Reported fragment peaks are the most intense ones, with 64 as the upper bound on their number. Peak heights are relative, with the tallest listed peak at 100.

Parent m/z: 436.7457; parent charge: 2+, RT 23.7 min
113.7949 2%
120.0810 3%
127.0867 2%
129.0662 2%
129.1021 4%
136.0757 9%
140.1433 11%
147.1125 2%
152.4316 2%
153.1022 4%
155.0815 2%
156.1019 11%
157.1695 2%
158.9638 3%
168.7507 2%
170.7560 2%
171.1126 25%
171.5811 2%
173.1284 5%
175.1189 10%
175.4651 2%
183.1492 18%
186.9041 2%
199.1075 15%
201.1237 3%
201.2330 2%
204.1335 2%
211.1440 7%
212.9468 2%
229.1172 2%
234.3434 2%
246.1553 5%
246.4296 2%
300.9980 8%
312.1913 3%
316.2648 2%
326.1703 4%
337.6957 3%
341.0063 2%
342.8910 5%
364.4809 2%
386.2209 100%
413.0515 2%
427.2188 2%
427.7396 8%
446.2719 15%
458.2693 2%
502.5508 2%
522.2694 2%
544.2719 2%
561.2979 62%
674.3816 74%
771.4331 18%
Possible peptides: {"TPLDK[Lactyl]AR": "90%"}
Elemental formula: C37H65N11O13
Mass error: +0.6 ppm
Bond coverage: 6 of 6
Measured neutral mass: 871.477 Da
Identified fragments:
m/z 175.1189: y1 +R
m/z 246.1553: y2 +A
m/z 446.2719: y3 +K[Lactyl]
m/z 561.2979: y4 +D
m/z 674.3816: y5 +L
m/z 337.6957: y5^2
m/z 771.4331: y6 +P
m/z 386.2209: y6^2
m/z 199.1075: b2 +TP
m/z 312.1913: b3 +L
m/z 427.2188: b4 +D
m/z 544.2719: y4-NH3
m/z 171.1126: a2
m/z 427.7396: p-H2O^2
m/z 183.1492: internal-PL-CO
m/z 201.1237: internal-LD-CO
m/z 211.1440: internal-PL
m/z 229.1172: internal-LD
m/z 326.1703: internal-PLD

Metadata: Sample from Frankliniella sp. BIOUG14947-G11. Sample conditions: material: whole insect; extract: anti-lactyllysine immunoaffinity enrichment. Digestion of the proteins employed trypsin. The peptide ions were fragmented by HCD; the mass spectrometer was Q Exactive HF.